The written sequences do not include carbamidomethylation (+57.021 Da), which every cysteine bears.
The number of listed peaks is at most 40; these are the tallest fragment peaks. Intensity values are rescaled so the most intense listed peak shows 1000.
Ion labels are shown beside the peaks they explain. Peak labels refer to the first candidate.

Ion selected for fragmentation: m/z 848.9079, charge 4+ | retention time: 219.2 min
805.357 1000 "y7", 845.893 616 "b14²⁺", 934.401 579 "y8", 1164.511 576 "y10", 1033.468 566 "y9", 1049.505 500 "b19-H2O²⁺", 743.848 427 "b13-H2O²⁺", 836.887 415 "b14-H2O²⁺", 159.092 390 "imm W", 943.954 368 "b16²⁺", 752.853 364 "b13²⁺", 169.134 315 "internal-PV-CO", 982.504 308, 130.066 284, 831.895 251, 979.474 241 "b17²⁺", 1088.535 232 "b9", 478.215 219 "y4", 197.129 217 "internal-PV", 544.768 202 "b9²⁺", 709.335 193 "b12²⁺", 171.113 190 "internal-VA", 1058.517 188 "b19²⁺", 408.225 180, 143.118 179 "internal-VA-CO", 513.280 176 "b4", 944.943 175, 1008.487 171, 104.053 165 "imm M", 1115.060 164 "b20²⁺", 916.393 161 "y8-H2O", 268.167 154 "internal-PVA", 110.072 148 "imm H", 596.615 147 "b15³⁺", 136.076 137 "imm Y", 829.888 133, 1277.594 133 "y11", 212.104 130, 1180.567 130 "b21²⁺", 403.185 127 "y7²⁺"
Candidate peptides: {"RLQDYGFHAPTMSWPVAGTLMVEPTESEDK": 0.90}
Mods: none; Elemental formula: C150H226N38O48S2; Monoisotopic mass: 3391.5853 Da; Mass error: +5.1 ppm; Share of listed intensity explained: 85%; Backbone bonds with an ion: 14 of 29; Species: Homo sapiens; Measured neutral mass: 3391.602 Da; Residues whose order the peaks leave open: R1-D4, Y5-A9, P10-M12, G18-T19, P24-E26, S27-K30

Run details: Sample: Homo sapiens. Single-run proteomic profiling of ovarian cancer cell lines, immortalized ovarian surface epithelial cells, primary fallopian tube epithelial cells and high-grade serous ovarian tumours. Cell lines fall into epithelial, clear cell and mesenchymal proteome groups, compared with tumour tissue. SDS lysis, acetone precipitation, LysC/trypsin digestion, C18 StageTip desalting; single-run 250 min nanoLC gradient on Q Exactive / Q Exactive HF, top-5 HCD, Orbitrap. Sample details: material: cell line; strain: IGROV1CP. Cleavage enzyme: trypsin. Fragmentation = HCD.